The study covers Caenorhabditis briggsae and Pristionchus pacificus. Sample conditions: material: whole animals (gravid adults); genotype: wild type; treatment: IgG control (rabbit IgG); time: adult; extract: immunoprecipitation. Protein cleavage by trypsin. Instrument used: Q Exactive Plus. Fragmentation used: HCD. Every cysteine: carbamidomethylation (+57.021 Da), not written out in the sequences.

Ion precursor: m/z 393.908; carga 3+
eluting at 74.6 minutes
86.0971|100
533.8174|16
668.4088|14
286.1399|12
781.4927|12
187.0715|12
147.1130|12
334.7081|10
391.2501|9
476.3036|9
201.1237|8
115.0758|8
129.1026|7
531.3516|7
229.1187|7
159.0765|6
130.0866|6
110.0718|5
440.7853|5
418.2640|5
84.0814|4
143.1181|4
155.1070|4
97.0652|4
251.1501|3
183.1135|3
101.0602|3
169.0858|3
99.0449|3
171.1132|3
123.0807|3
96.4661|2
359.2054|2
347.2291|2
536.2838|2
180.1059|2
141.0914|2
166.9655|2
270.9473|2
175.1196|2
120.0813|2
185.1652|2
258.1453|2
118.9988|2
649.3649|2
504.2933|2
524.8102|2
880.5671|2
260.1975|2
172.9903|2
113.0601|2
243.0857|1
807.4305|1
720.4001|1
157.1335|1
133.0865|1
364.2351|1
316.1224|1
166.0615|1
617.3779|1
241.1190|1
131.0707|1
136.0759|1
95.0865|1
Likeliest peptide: IDAVIHLASLK (confidence 99%)
Calculated mass: 1178.7023 Da
Explained intensity: 79%
Bond coverage: 10 of 10
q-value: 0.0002
Protein: UDP-glucose 4-epimerase (WBGene00106915, A0A2A6CI32)
Observed mass: 1178.702 Da
Ion assignments:
y1 147.1130
y2 260.1975
y3 347.2291
y4 418.2640
y5 531.3516
y6 668.4088
y6++ 334.7081
y7 781.4927
y7++ 391.2501
y8 880.5671
y8++ 440.7853
y9++ 476.3036
y10++ 533.8174
b2 229.1187
b6 649.3649
y1-H2O 129.1026
y1-NH3 130.0866
y10-H2O++ 524.8102
a2 201.1237
int(AV-CO) 143.1181
int(AS) 159.0765
int(AV) 171.1132
int(DA) 187.0715
int(IH) 251.1501
int(DAV) 286.1399
int(IHL) 364.2351
imm K-NH3 84.0814
imm L/I 86.0971
imm H 110.0718